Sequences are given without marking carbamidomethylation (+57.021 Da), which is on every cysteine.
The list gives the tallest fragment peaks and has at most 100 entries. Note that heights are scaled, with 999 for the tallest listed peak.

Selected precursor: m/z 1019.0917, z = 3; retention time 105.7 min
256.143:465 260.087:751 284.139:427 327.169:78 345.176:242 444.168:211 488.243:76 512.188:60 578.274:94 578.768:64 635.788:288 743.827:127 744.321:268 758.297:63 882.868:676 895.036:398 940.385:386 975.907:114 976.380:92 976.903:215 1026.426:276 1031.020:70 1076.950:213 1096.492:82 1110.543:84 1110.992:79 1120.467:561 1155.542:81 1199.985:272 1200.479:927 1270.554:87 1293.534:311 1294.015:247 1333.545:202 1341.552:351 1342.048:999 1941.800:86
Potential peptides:
1. SDGLPWCSTTAN[Deamidated]YDTDDRFGFCPSER, probability 0.99
PTMs: deamidation on N12; Matched intensity: 73%
Fragment assignments:
1342.05 y22²⁺
1200.48 y20²⁺
260.09 b3
882.87 y14²⁺
1120.47 y19²⁺
256.14 internal PW-CO
284.14 internal PW
940.39 y15²⁺
1293.53 y21²⁺
635.79 y10²⁺
1026.43 y17²⁺
1076.95 y18²⁺
444.17 internal PWC
1333.55 y22-NH3²⁺
743.83 y12²⁺
975.91 y16²⁺
578.27 y9²⁺
1270.55 y10
1155.54 y9
488.24 y4

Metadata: The analysed material came from Homo sapiens. Sample details: material: extracellular vesicles from monocyte-derived macrophages. Proteins were subjected to digestion with trypsin. Precursors were fragmented using HCD.